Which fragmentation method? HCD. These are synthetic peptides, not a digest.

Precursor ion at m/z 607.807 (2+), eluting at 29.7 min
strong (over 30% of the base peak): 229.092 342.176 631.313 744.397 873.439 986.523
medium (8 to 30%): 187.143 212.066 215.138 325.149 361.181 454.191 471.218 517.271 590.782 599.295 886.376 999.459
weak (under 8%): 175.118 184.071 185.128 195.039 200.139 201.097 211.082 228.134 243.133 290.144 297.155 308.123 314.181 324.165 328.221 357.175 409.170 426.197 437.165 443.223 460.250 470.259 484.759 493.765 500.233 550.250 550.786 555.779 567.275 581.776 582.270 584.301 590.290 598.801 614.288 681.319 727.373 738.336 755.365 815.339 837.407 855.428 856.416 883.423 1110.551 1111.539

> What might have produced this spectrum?
  NNLEINGVADR 99%

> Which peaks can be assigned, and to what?
175.118 y(1); 290.144 y(2); 361.181 y(3); 460.250 y(4); 517.271 y(5); 631.313 y(6); 744.397 y(7); 873.439 y(8); 986.523 y(9); 493.765 y(9)²⁺; 550.786 y(10)²⁺; 229.092 b(2); 342.176 b(3); 471.218 b(4); 584.301 b(5); 755.365 b(7); 443.223 y(4)-NH3; 614.288 y(6)-NH3; 727.373 y(7)-NH3; 855.428 y(8)-H2O; 856.416 y(8)-NH3; 484.759 y(9)-H2O²⁺; 211.082 b(2)-H2O; 212.066 b(2)-NH3; 324.165 b(3)-H2O; 325.149 b(3)-NH3; 454.191 b(4)-NH3; 567.275 b(5)-NH3; 681.319 b(6)-NH3; 738.336 b(7)-NH3; 837.407 b(8)-NH3; 201.097 a(2); 314.181 a(3); 598.801 prec-H2O²⁺; 599.295 prec-NH3²⁺; 200.139 int(NL-CO); 215.138 int(LE-CO); 228.134 int(NL); 243.133 int(LE); 357.175 int(NLE); 470.259 int(NLEI)

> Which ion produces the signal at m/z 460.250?
Peak m/z 460.250 -> y(4): the last 4 residues (VADR), charge 1+.

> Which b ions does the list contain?
b2, b3, b4, b5 and b7.

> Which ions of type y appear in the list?
y1, y2, y3, y4, y5, y6, y7, y8, y9 and y10.